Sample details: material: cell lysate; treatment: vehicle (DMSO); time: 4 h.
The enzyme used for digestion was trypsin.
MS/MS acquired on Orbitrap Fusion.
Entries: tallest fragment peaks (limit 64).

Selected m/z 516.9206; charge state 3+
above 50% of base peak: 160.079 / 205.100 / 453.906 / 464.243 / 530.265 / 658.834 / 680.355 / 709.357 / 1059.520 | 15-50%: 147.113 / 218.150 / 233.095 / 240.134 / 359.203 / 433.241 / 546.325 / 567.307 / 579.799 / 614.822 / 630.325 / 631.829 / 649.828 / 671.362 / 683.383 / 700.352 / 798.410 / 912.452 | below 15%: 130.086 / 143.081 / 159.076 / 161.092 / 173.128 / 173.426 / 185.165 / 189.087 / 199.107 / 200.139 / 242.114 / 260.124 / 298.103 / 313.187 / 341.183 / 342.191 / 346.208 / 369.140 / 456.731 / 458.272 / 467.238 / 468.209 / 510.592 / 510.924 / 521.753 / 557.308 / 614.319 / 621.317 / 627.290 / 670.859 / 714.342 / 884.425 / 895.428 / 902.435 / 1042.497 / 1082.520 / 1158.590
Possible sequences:
1. MTGTVFNDHISQAK (0.99)
Modifications: none
Calculated mass: 1547.7402 Da
Precursor error: -0.2 ppm
Intensity explained: 54%
Backbone bonds with an ion: 13 of 13
Protein: D-galactose/methyl-galactoside binding periplasmic protein MglB (CLOSTASPAR_03035, C0D198)
Protein's organism: [Clostridium] asparagiforme
Order taken from the database: none
Labelled peaks:
147.11: y1
218.15: y2
346.21: y3
433.24: y4
546.33: y5
683.38: y6
798.41: y7
912.45: y8
456.73: y8^2+
1059.52: y9
530.27: y9^2+
1158.59: y10
579.80: y10^2+
630.33: y11^2+
658.83: y12^2+
709.36: y13^2+
233.10: b2
130.09: y1-NH3
200.14: y2-H2O
895.43: y8-NH3
1042.50: y9-NH3
521.75: y9-NH3^2+
621.32: y11-H2O^2+
649.83: y12-H2O^2+
700.35: y13-H2O^2+
205.10: a2
159.08: internal TG
242.11: internal TGT-H2O
260.12: internal TGT